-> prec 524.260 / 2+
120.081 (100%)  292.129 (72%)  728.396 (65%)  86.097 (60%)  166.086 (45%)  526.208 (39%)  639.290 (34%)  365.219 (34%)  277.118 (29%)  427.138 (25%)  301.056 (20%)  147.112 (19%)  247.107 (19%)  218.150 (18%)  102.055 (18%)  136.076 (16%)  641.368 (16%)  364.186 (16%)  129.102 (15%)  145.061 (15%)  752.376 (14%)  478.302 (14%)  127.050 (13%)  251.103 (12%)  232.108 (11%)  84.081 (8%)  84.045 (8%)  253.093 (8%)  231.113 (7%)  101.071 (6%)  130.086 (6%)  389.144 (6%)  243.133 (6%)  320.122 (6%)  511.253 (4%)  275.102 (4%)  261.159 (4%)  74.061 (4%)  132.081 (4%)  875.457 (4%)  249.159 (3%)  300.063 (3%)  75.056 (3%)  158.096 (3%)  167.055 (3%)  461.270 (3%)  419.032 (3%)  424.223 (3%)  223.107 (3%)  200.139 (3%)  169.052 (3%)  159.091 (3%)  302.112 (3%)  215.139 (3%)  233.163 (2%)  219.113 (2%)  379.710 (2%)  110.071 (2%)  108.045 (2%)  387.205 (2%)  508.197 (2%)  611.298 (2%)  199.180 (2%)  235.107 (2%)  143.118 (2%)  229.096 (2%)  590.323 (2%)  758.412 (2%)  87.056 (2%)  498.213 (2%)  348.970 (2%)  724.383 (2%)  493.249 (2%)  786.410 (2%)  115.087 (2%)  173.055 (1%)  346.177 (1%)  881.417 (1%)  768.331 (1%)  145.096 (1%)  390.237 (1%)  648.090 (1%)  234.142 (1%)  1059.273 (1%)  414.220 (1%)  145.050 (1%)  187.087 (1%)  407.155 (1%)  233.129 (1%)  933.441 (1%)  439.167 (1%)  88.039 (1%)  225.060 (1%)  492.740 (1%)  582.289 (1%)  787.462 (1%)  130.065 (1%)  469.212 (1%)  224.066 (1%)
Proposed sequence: D[Carbamidomethyl]FSYIFAK
P(correct): 55%
Could also be: [Carbamidomethyl]-DFSYIFAK, 35%
Precursor neutral mass: 1046.505 Da
Labelled peaks under the best match:
Imm-K-NH3	84.081
Imm-L/I	86.097
Imm-F	120.081
y1-H2O	129.102
y1-NH3	130.086
Imm-Y	136.076
a1	145.061
y1	147.112
y2-H2O	200.139
y2	218.150
FA internal	219.113
SY-CO internal	223.107
IF-CO internal	233.163
FS internal	235.107
SY internal	251.103
IF internal	261.159
a2	292.129
b2-H2O	302.112
b2	320.122
SYI-H2O internal	346.177
SYI internal	364.186
y3	365.219
b3-H2O	389.144
b3	407.155
YIF internal	424.223
y4-NH3	461.270
y4	478.302
FSYI internal	511.253
y5	641.368
y6	728.396
y7	875.457

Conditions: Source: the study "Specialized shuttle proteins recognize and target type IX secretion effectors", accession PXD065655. Sample origin: Flavobacterium johnsoniae. Experimental condition: strain: CJ1827 (streptomycin-resistant derivative of ATCC 17061); material: cell lysate; medium: Casitone Yeast Extract (CYE); extract: anti-GFP co-immunoprecipitation after DSSO cross-linking. The enzyme used for digestion was trypsin. Recorded on Q Exactive Plus. Multiply charged fragments may be listed at their singly charged m/z, since the data were charge-deconvoluted.